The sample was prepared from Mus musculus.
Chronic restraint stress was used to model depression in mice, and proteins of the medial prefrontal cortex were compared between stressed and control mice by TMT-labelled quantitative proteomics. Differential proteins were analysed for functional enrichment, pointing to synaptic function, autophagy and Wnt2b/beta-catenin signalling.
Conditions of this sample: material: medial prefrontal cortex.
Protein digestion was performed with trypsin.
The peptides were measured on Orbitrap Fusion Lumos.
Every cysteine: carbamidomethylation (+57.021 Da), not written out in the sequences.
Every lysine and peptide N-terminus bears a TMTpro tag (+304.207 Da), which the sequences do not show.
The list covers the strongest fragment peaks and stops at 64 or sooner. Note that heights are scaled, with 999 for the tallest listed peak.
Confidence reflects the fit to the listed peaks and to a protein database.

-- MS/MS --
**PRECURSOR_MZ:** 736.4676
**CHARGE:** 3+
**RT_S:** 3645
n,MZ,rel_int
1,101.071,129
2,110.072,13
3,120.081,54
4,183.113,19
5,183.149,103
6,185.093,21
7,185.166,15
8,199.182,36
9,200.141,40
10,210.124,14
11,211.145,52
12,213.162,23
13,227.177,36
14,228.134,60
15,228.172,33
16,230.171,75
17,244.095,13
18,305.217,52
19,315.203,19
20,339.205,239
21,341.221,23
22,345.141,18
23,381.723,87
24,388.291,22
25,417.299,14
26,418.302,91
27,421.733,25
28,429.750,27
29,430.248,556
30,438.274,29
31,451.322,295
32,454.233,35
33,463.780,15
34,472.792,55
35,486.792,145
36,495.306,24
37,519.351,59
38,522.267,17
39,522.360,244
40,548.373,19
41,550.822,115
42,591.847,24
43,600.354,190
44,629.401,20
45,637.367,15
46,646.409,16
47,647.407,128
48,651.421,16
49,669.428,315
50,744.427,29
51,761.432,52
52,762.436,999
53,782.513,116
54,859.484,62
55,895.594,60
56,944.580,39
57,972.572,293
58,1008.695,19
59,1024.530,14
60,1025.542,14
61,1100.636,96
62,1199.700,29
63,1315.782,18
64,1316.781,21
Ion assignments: 451.322 y1, 522.360 y2, 669.428 y3, 782.513 y4, 895.594 y5, 418.302 b1, 519.351 b2, 647.407 b3, 762.436 b4, 859.484 b5, 972.572 b6, 1100.636 b7, 1199.700 b8, 651.421 y3-H2O, 629.401 b3-H2O, 744.427 b4-H2O, 944.580 a6, 183.149 int. PI-CO, 185.166 int. VL-CO, 199.182 int. LL-CO, 200.141 int. QV-CO, 211.145 int. PI, 213.162 int. VL, 227.177 int. LL, 228.134 int. QV, 244.095 int. QD, 339.205 int. PIQ, 341.221 int. IQV, 345.141 int. TQD, 438.274 int. PIQV, 454.233 int. QDPI, 101.071 imm. Q, 120.081 imm. F, 305.217 whole tag
Candidate peptides: {"LTQDPIQVLLIFAK": 0.90}
Modifications: only the fixed ones
Molecular formula: C92[13C]14H177N19[15N]4O26
Calculated mass: 2206.3586 Da
Backbone bonds with an ion: 13 of 13
Organism: Mus musculus